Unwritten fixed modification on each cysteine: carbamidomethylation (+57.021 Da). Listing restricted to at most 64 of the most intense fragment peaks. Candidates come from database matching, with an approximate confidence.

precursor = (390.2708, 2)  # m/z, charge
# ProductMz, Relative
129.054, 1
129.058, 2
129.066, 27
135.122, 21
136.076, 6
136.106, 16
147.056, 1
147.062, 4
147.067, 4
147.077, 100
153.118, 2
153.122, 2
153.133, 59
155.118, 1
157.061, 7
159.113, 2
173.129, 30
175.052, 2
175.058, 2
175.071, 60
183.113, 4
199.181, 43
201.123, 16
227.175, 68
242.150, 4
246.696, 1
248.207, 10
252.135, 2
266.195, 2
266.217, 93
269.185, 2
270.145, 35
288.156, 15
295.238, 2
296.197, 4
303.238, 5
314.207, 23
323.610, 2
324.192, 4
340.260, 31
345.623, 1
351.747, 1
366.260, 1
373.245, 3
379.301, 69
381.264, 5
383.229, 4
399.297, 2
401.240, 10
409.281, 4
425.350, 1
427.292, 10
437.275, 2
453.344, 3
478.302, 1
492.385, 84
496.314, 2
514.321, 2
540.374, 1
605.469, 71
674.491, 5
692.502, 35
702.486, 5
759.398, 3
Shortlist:
#1 SSLIILK(+6) (prob. 35%)
#2 SSILIIK(+6) (prob. 30%)
#3 SSLIIIK(+6) (prob. 30%)
Observed mass: 778.527 Da
What each peak is (best match): 135.12: y1-H2O, 136.11: y1-NH3, 147.08: a2, 153.13: y1, 157.06: b2-H2O, 173.13: internal SL-CO, 175.07: b2, 183.11: internal SL-H2O, 199.18: internal LI-CO, 201.12: internal SL, 227.18: internal LI, 246.70: y4^2, 248.21: y2-H2O, 266.22: y2, 270.15: b3-H2O, 288.16: b3, 296.20: internal SLI-H2O, 303.24: y5^2, 314.21: internal SLI, 340.26: internal LII, 373.25: a4, 379.30: y3, 381.26: precursor-H2O^2, 383.23: b4-H2O, 401.24: b4, 427.29: internal SLII, 453.34: internal LIIL, 492.39: y4, 496.31: b5-H2O, 514.32: b5, 605.47: y5, 674.49: y6-H2O, 692.50: y6

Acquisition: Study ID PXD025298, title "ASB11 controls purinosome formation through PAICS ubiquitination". The sample comes from Homo sapiens. The sample: material: kidney cells; treatment: proteasome inhibitor MG132; dose: 1 mM; time: 16 hours; medium: SILAC DMEM with 10% dialyzed fetal bovine serum; extract: K-ε-GG ubiquitin remnant peptide enrichment; method: SILAC (heavy Arg10/Lys6 vs light), Orbitrap Elite; silac mix: ASB11 overexpression (heavy) vs empty vector (light). The enzyme used for digestion was trypsin. Fragmentation used: HCD.